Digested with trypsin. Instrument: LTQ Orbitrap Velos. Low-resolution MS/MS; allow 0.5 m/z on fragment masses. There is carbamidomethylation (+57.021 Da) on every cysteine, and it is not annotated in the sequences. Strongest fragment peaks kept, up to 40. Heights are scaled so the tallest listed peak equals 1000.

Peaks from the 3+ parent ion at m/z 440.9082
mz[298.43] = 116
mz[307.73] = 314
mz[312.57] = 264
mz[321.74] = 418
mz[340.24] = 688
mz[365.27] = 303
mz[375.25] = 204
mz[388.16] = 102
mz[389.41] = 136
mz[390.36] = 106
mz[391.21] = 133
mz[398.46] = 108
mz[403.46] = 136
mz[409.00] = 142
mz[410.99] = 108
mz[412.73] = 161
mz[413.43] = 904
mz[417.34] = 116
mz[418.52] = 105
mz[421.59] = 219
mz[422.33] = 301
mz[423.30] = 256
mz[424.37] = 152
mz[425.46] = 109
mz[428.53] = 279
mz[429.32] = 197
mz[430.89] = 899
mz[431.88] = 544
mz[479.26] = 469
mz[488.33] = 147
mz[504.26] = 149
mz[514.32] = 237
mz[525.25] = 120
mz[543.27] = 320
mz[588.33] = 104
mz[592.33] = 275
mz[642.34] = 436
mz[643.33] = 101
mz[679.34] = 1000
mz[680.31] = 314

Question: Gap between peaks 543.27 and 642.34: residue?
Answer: They sit 99.07 apart, and that matches valine (V) (residue mass 99.07).

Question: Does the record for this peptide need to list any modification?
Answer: No modification to report.

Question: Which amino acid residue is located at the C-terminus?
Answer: Lysine, K.

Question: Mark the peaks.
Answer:
y4	479.26
y5	592.33
y6	679.34
y6++	340.24
b5	543.27
b6	642.34
b6++	321.74
b10++	514.32
b5-H2O	525.25
y3 or b7++	365.27
b6 isotope	643.33
y6 isotope	680.31

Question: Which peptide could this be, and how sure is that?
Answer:
1. KPTESVSLNAFK | 99%

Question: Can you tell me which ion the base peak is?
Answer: m/z 679.34 is due to y6, that is, the last 6 residues (SLNAFK), charge 1+.

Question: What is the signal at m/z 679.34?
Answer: Peak at m/z 679.34, assigned y6: the last 6 residues (SLNAFK), charge 1+.

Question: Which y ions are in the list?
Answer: y4, y5 and y6.

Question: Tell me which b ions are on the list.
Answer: b5, b6 and b10.